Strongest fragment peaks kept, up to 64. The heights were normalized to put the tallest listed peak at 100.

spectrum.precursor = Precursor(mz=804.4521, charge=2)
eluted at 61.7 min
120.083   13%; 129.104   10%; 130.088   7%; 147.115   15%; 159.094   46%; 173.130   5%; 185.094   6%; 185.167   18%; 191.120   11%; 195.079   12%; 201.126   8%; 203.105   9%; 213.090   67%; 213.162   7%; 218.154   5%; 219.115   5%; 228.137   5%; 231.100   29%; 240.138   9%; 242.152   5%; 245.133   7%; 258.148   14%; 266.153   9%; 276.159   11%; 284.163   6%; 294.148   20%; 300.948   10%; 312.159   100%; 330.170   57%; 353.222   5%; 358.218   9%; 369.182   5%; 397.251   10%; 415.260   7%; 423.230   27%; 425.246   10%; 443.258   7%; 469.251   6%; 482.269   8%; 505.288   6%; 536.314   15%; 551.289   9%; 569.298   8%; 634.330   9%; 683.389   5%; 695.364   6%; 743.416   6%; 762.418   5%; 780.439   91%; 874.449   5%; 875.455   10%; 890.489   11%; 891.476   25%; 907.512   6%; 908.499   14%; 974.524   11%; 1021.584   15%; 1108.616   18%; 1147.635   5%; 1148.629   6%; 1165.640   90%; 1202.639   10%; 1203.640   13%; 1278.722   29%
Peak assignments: y1 = 147.12, y2 = 276.16, y3 = 423.23, y4 = 536.31, y5 = 683.39, y6 = 780.44, y7 = 908.50, y8 = 1021.58, y9 = 1108.62, y10 = 1165.64, y11 = 1278.72, b2 = 231.10, b3 = 330.17, b4 = 443.26, y1-H2O = 129.10, y1-NH3 = 130.09, y2-H2O = 258.15, y7-H2O = 890.49, y7-NH3 = 891.48, y10-H2O = 1147.64, b2-H2O = 213.09, b3-H2O = 312.16, b4-H2O = 425.25, b5-H2O = 482.27, b6-H2O = 569.30, a2 = 203.11, a4 = 415.26, internal-TV-CO = 173.13, internal-VI-CO = 185.17, internal-TV = 201.13, internal-VI = 213.16, internal-LQ = 242.15, internal-PF = 245.13, internal-PFL = 358.22, internal-PFLF = 505.29, internal-PFLFE = 634.33, imm F = 120.08, y10-H2O M+1 = 1148.63
Sequences that fit: {"ETVIGSLQPFLFEK": "99%"}
Chemical formula: C76H118N16O22
Monoisotopic mass: 1606.8607 Da
Precursor error: +18.0 ppm
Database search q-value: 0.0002
Species: Carnobacterium maltaromaticum
Observed mass: 1606.890 Da

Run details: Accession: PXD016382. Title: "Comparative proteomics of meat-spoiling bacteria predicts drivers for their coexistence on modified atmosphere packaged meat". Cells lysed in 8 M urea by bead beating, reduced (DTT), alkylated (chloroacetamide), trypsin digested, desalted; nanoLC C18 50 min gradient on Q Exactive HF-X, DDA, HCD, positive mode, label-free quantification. Recorded for this sample: material: bacterial cells; medium: meat simulation medium; time: exponential growth phase. The protease used was trypsin. Spectra from Q Exactive HF-X, fragmentation method HCD.